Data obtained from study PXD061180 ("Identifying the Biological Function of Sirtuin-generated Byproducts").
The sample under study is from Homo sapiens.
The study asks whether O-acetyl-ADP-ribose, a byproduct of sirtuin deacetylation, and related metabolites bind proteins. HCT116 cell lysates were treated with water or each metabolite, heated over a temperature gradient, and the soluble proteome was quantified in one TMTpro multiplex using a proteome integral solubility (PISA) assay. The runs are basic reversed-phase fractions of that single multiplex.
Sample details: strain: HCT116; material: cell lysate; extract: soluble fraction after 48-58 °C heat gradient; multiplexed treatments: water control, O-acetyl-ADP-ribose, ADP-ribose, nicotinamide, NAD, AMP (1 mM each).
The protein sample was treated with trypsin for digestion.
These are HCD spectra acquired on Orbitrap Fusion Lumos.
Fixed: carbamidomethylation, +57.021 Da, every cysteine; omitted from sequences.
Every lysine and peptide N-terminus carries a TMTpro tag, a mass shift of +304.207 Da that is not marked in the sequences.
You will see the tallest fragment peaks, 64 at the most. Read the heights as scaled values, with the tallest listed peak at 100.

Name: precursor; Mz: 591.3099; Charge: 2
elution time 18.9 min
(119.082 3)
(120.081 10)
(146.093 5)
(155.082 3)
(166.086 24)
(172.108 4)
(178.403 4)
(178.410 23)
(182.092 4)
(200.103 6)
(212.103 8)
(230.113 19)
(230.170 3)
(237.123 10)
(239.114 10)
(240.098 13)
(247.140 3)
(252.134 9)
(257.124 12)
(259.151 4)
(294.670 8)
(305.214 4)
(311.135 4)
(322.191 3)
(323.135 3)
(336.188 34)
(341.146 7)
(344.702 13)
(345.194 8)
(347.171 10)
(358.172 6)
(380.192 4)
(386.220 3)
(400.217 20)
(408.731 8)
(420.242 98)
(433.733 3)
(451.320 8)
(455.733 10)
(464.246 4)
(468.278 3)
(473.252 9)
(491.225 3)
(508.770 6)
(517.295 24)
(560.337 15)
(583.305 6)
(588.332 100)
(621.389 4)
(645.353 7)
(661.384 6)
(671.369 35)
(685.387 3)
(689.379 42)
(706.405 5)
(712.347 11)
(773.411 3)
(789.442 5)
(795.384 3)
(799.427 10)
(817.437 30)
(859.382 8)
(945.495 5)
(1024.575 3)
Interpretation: DPATQQAF
Probability: 99%
Mods: only the fixed ones
Chemical formula: C46[13C]7H81N11[15N]2O17
Calculated mass: 1180.6049 Da
Matched intensity: 62%
Backbone bonds with an ion: 7 of 7
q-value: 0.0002
Source protein: Ran-binding protein 3 (RANBP3, Q9H6Z4)
Residues: 253-260
Residues whose order the peaks leave open: none
Peak assignments:
mz,ion
120.081,F immonium
166.086,y1+
172.108,int. QA-CO
200.103,int. QA
212.103,int. TQ-H2O
230.113,int. TQ
237.123,y2+
257.124,int. QQ
305.214,intact tag
347.171,y3-H2O+
358.172,int. TQQ
420.242,b1+
517.295,b2+
560.337,a3+
588.332,b3+
661.384,a4+
671.369,b4-H2O+
689.379,b4+
789.442,a5+
799.427,b5-H2O+
817.437,b5+
945.495,b6+